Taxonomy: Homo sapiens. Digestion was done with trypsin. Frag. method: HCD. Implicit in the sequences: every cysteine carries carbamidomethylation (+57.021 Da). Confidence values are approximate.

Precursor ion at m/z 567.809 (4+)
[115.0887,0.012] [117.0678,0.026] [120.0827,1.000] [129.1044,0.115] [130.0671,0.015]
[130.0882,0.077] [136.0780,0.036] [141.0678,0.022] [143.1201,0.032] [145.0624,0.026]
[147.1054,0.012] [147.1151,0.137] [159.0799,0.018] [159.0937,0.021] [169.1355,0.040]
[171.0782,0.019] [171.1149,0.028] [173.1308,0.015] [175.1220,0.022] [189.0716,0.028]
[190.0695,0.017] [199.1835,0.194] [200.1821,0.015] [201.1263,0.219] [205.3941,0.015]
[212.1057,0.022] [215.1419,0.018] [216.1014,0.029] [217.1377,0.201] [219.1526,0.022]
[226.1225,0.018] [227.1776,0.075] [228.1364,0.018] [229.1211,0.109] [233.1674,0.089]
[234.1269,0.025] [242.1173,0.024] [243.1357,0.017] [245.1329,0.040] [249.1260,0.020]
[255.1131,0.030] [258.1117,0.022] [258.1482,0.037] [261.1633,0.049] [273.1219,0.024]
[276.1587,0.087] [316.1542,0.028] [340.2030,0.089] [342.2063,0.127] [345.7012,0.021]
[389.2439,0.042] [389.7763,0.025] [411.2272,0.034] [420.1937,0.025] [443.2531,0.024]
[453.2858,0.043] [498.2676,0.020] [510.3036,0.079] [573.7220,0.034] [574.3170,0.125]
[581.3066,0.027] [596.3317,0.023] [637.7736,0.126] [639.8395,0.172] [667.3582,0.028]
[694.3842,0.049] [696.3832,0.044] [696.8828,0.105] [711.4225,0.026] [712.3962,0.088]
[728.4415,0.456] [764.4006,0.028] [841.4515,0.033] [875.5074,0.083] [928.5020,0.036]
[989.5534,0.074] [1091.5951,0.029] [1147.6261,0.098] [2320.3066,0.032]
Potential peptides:
  ILDLSSTFLMGTNFPNKIEK (prob. 99%)
Modified residues: none
Chemical formula: C103H166N24O31S
Intensity explained: 78%
Backbone bonds with an ion: 11 of 19
Source protein: Mitochondrial intermediate peptidase (MIPEP, Q99797)
Protein positions: 212-231
Neutral mass: 2267.207 Da
Peak annotations: 120.0827 -> Imm-F | 129.1044 -> y1-18 | 130.0671 -> y2-17^2 | 130.0882 -> y1-17 | 141.0678 -> int(GT-18) | 147.1151 -> y1 | 159.0799 -> int(GT) | 173.1308 -> int(LS-28) | 189.0716 -> int(MG) | 199.1835 -> a2 | 201.1263 -> int(LS) | 212.1057 -> int(PN) | 215.1419 -> int(IE-28) | 216.1014 -> int(TN) | 217.1377 -> int(LM-28) | 227.1776 -> b2 | 229.1211 -> int(LD) | 233.1674 -> int(FL-28) | 243.1357 -> int(IE) | 245.1329 -> int(LM) | 249.1260 -> int(TF) | 255.1131 -> int(GTN-18) | 258.1482 -> y2-18 | 261.1633 -> int(FL) | 273.1219 -> int(GTN) | 276.1587 -> y2 | 316.1542 -> int(DLS) | 340.2030 -> int(PNK) | 342.2063 -> b3 | 389.2439 -> y3 | 420.1937 -> int(GTNF) | 453.2858 -> int(PNKI) | 574.3170 -> y10^2 | 639.8395 -> y11^2 | 696.3832 -> y12^2 | 711.4225 -> y6-17 | 712.3962 -> b7-18 | 728.4415 -> y6 | 875.5074 -> y7 | 989.5534 -> y8 | 1147.6261 -> y10